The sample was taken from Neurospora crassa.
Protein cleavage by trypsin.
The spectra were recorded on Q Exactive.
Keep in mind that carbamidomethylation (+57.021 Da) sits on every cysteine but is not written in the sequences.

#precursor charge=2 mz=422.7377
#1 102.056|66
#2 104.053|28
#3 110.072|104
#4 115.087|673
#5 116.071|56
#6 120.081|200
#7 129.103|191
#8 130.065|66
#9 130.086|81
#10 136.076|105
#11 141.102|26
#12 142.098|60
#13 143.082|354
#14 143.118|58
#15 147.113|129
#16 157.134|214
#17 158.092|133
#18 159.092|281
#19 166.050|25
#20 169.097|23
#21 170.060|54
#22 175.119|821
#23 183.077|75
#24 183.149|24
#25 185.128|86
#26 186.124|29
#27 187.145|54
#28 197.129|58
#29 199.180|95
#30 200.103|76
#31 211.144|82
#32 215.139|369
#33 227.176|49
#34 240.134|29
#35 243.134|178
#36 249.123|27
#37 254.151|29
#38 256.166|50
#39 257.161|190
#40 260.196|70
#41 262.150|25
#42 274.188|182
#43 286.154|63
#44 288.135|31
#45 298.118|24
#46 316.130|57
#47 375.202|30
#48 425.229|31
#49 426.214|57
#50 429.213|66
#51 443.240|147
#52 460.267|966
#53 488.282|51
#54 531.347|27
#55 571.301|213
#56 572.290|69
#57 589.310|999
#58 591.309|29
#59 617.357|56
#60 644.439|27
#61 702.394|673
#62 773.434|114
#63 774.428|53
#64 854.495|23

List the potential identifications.
AALEWVR (confident)

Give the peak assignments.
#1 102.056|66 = imm E
#2 104.053|28 = none
#3 110.072|104 = none
#4 115.087|673 = a2+
#5 116.071|56 = none
#6 120.081|200 = none
#7 129.103|191 = none
#8 130.065|66 = none
#9 130.086|81 = none
#10 136.076|105 = none
#11 141.102|26 = none
#12 142.098|60 = none
#13 143.082|354 = b2+
#14 143.118|58 = none
#15 147.113|129 = none
#16 157.134|214 = int(AL-CO)
#17 158.092|133 = y1-NH3+
#18 159.092|281 = imm W
#19 166.050|25 = none
#20 169.097|23 = none
#21 170.060|54 = none
#22 175.119|821 = y1+
#23 183.077|75 = none
#24 183.149|24 = none
#25 185.128|86 = int(AL)
#26 186.124|29 = none
#27 187.145|54 = none
#28 197.129|58 = none
#29 199.180|95 = none
#30 200.103|76 = none
#31 211.144|82 = none
#32 215.139|369 = int(LE-CO)
#33 227.176|49 = none
#34 240.134|29 = none
#35 243.134|178 = int(LE)
#36 249.123|27 = none
#37 254.151|29 = none
#38 256.166|50 = b3+
#39 257.161|190 = y2-NH3+
#40 260.196|70 = none
#41 262.150|25 = none
#42 274.188|182 = y2+
#43 286.154|63 = y4-H2O++
#44 288.135|31 = int(EW-CO)
#45 298.118|24 = int(EW-H2O)
#46 316.130|57 = int(EW)
#47 375.202|30 = none
#48 425.229|31 = none
#49 426.214|57 = none
#50 429.213|66 = int(LEW)
#51 443.240|147 = y3-NH3+
#52 460.267|966 = y3+
#53 488.282|51 = none
#54 531.347|27 = none
#55 571.301|213 = y4-H2O+
#56 572.290|69 = none
#57 589.310|999 = y4+
#58 591.309|29 = none
#59 617.357|56 = none
#60 644.439|27 = none
#61 702.394|673 = y5+
#62 773.434|114 = y6+
#63 774.428|53 = none
#64 854.495|23 = none

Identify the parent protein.
Carboxylesterase type B domain-containing protein (NCU04930, V5IPT2), residues 205 to 211.

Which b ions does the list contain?
b2 and b3.

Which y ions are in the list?
y1, y2, y3, y4, y5 and y6.